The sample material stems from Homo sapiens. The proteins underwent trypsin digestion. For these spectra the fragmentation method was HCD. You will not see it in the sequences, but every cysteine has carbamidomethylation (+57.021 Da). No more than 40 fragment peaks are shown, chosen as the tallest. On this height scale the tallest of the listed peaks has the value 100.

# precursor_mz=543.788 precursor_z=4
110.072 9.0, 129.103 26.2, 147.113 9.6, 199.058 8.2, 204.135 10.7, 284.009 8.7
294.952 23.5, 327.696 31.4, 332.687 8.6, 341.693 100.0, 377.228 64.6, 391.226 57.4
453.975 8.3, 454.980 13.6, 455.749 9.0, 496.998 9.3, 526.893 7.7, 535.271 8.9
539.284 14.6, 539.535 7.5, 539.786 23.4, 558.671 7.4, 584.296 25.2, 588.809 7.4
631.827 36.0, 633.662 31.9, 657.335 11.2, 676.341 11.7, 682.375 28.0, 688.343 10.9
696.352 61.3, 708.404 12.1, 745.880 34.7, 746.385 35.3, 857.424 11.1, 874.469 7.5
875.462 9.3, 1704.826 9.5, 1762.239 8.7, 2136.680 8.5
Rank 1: RKPYHVESSTLSNRNQAGK
Match confidence: 0.90
Also possible: none close
Modifications: none | Molecular formula: C91H150N32O30 | Theoretical neutral mass: 2171.1196 Da | Intensity explained: 58% | Bond coverage: 5 of 18 | Protein: Cyclin-dependent kinase-like 5 (CDKL5, O76039) | Organism: Homo sapiens | Precursor neutral mass: 2171.123 Da | Order not fixed by the main ion series: R1-H5, S8-A17
Peaks accounted for: immonium H = 110.072; y1-H2O = 129.103; y1 = 147.113; y2 = 204.135; b5-H2O^2 = 332.687; b5^2 = 341.693; b6^2 = 391.226; b7^2 = 455.749; prec-H2O^4 = 539.284; prec-NH3^4 = 539.535; b10-H2O^2 = 584.296; y12^2 = 631.827; b5 = 682.375; y13^2 = 696.352; y14^2 = 745.880; y14^2 isotope = 746.385; y8-NH3 = 857.424